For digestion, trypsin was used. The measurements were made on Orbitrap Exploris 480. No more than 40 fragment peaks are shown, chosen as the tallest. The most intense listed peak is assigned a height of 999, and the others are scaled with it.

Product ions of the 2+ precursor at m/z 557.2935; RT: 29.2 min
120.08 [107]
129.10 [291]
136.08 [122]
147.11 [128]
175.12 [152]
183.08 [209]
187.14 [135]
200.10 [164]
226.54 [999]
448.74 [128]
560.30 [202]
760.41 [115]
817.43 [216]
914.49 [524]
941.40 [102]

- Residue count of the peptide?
  A total of 10 residues.

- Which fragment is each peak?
  175.12 → y1 +R
560.30 → y4 +WQA
760.41 → y6 +TV
817.43 → y7 +G
914.49 → y8 +P
200.10 → b2 +AQ
448.74 → y8-H2O 2+
183.08 → b2-NH3

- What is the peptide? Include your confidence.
  * AQPGTVWQAR [99%]

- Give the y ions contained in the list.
  y1, y4, y6, y7 and y8.